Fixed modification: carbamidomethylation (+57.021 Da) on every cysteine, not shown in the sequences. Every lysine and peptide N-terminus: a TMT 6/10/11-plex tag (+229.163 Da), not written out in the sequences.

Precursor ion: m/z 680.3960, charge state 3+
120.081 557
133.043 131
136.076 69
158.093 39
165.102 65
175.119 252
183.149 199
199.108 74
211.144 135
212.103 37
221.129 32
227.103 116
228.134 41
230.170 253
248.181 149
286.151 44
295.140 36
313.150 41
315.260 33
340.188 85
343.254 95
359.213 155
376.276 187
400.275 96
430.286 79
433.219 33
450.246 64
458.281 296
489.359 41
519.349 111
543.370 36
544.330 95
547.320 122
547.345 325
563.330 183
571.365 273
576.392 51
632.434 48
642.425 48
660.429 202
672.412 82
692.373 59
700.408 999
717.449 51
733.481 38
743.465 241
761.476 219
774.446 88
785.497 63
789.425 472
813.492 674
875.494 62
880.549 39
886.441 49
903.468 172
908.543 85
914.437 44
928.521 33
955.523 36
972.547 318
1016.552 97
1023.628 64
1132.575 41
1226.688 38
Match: EVIELPLLNPELFQR
Conf.: firm, 99%
Alternative assignments: none
Molecular formula: C92[13C]4H156N21[15N]O26 | Calculated mass: 2038.1666 Da | Error: -0.2 ppm | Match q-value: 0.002 | Precursor neutral mass: 2038.166 Da | Residues whose order the peaks leave open: P6-L7, F13-Q14
Peak annotations:
- imm F, 120.081
- y1-17, 158.093
- y1, 175.119
- int LP-28, 183.149
- int PE-28, 199.108
- int LP, 211.144
- int NP, 212.103
- int PE, 227.103
- int LN, 228.134
- intact tag, 230.170
- y2-17, 286.151
- int ELP, 340.188
- b1, 359.213
- a2, 430.286
- y3-17, 433.219
- y3, 450.246
- b2, 458.281
- a3, 543.370
- y4, 563.330
- b3, 571.365
- a4, 672.412
- y5, 692.373
- b4, 700.408
- a5, 785.497
- y6, 789.425
- b5, 813.492
- y7-17, 886.441
- y7, 903.468
- y8, 1016.552
- b7, 1023.628
- y10, 1226.688

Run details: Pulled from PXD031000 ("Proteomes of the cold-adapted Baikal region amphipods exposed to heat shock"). Recorded for this sample: organism: Eulimnogammarus cyaneus; material: whole body; mixed conditions: heat shock (24.6 °C, 24 h), control 6 °C before and after exposition, pooled reference. Digest: trypsin. Which instrument? Q Exactive. Charge deconvolution was applied to those fragments whose charge was readable.